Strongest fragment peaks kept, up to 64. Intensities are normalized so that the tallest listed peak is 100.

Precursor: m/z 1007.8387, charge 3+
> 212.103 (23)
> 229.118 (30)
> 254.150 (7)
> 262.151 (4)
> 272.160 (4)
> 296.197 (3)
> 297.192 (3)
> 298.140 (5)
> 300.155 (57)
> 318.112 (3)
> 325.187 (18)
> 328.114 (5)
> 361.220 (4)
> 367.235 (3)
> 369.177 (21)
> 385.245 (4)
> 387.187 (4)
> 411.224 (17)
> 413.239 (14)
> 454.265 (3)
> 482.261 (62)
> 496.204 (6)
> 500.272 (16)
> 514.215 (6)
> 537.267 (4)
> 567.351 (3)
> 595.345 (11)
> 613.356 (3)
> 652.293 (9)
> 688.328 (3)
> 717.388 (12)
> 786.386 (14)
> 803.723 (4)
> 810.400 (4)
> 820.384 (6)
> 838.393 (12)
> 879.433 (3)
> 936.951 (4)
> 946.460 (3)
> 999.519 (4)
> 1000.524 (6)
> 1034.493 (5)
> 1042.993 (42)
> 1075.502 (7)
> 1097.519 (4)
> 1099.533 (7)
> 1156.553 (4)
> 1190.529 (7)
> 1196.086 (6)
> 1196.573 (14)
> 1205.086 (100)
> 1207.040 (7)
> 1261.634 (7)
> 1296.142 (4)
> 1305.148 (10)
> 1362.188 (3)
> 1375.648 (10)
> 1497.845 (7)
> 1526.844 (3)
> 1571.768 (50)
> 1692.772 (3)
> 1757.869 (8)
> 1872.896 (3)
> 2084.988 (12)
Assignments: 262.151 is y2; 361.220 is y3; 717.388 is y6; 946.460 is y8; 1075.502 is y9; 1190.529 is y10; 1375.648 is y12; 688.328 is y12^2+; 1571.768 is y14; 786.386 is y14^2+; 1757.869 is y16; 879.433 is y16^2+; 1872.896 is y17; 936.951 is y17^2+; 2084.988 is y19; 1042.993 is y19^2+; 1099.533 is y20^2+; 1156.553 is y21^2+; 1205.086 is y22^2+; 1261.634 is y23^2+; 1305.148 is y24^2+; 229.118 is b2; 300.155 is b3; 413.239 is b4; 500.272 is b5; 613.356 is b6; 1196.086 is y22-18^2+; 1196.573 is y22-17^2+; 1296.142 is y24-18^2+; 482.261 is b5-18; 595.345 is b6-18; 272.160 is a3; 385.245 is a4; 212.103 is internal PN; 254.150 is internal PVG; 296.197 is internal VPV; 325.187 is internal IPN; 328.114 is internal PDD; 514.215 is internal PDDSV; 537.267 is internal PNIPD; 652.293 is internal PNIPDD
Likeliest peptide: DLALSIPNIPDDSVPVGKDENDNLEVSR
Reliability: 99%
PTMs: none
Calculated mass: 3020.4938 Da
Share of listed intensity explained: 82%
Bond coverage: 18 of 27
Protein: Serine--tRNA ligase (serS, Q7N6E7)
Position in protein: 98-125
Observed mass: 3020.494 Da
Order not shown by the fragments: D1-L2, P10-D11, S13-V14, P15-V16, G17-K18, N21-D22, N23-E25, S27-R28

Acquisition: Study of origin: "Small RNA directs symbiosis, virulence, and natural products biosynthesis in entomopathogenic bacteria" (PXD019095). Derived from Photorhabdus laumondii. enzyme=trypsin. MS used: Q Exactive.